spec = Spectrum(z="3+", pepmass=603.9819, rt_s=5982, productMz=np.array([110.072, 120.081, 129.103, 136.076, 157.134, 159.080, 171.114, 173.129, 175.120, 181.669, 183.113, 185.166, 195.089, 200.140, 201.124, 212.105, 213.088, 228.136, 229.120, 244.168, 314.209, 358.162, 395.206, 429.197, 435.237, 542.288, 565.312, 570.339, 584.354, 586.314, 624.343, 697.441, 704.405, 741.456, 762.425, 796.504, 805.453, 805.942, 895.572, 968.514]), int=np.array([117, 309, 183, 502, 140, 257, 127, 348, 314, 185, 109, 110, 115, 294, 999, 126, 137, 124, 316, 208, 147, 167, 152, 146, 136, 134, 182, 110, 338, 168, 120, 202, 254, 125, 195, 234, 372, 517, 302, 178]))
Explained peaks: 129.103 y1-18, 136.076 imm Y, 201.124 a2, 229.120 b2, 244.168 y2, 358.162 b3, 429.197 b4, 542.288 b5, 704.405 y6, 741.456 y7-64, 805.453 y7, 968.514 y8
Interpretation: DLEALAGTAYTTVM(+15.99)LPK
Confidence: 0.99
Elemental formula: C80H132N18O27S
Theoretical neutral mass: 1808.9230 Da
Matched intensity: 39%
Organism: Mycobacterium tuberculosis

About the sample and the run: Organism(s): Mycobacterium tuberculosis H37Rv. Digestion of the proteins employed trypsin. What were the spectra measured on? Orbitrap Eclipse.